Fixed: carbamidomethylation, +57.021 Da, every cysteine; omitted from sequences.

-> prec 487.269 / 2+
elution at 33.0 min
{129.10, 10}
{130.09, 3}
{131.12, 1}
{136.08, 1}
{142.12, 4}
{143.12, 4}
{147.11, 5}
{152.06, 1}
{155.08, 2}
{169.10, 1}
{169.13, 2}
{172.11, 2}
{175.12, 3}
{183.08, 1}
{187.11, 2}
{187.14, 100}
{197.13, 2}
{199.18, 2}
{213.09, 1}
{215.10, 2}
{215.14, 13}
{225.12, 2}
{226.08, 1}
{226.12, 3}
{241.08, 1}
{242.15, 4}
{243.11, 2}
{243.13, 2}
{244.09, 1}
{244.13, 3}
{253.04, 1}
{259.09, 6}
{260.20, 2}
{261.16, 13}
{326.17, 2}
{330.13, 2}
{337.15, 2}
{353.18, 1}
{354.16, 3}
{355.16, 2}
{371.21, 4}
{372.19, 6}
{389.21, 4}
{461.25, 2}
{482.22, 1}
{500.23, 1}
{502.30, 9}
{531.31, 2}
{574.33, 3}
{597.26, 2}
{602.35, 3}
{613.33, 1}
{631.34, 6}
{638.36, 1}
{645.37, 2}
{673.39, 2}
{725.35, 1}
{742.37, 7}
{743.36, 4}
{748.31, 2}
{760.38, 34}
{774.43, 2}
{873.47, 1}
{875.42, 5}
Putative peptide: QATAAGDVIK [high, 90%]
Modified residues: none | Elemental formula: C41H72N12O15 | Calculated mass: 972.5240 Da | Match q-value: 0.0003 | Protein: Cytochrome b-c1 complex subunit 2, mitochondrial (UQCRC2, P22695) | Location: 343-352 | Organism: Homo sapiens | Precursor neutral mass: 972.523 Da
Fragment assignments: 129.10 y1-H2O; 130.09 y1-NH3; 147.11 y1; 172.11 a2; 183.08 b2-NH3; 260.20 y2; 355.16 b4-NH3; 372.19 b4; 531.31 y5; 597.26 b7-H2O; 602.35 y6; 673.39 y7; 774.43 y8

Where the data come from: Material from Homo sapiens was analysed. Experimental condition: strain: MOLM-14; material: cells; genotype: NRAS G12C; extract: multiplexed kinase inhibitor bead enrichment. Digested with trypsin. MS instrument: Q Exactive HF | fragmentation: HCD.